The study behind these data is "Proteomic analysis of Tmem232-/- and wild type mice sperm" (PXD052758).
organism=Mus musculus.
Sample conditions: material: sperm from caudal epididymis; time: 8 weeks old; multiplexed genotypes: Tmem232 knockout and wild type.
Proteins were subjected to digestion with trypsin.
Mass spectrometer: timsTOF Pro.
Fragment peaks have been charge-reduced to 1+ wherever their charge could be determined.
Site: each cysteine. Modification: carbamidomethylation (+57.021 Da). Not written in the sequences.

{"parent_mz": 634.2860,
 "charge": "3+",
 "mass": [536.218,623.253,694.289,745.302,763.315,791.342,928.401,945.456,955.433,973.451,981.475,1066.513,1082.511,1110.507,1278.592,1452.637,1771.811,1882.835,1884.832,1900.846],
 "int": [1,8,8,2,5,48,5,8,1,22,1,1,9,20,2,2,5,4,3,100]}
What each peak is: 536.218 is y4, 623.253 is y5 +S, 694.289 is y6 +A, 791.342 is y7 +P, 928.401 is y8 +H, 1452.637 is y13, 1771.811 is y15 +YR, 763.315 is b6, 973.451 is b8 +PL, 1110.507 is b9 +H, 1278.592 is b11 +PA, 745.302 is b6-H2O, 955.433 is b8-H2O, 945.456 is a8, 1082.511 is a9, 1900.846 is p
Assignment: EYRPCGPLHPASCNSR
Match probability: 99%
Chemical formula: C78H121N27O25S2
Monoisotopic mass: 1899.8468 Da
Precursor error: -5.6 ppm
Matched intensity: 97%
Backbone bonds with an ion: 8 of 15
Source protein: Mucin-2 (Muc5b, E9Q5I3)
Position in protein: 4411-4426
Species: Mus musculus
Precursor neutral mass: 1899.836 Da
Residues whose order the peaks leave open: Y2-R3, P4-G6, P7-L8, C13-R16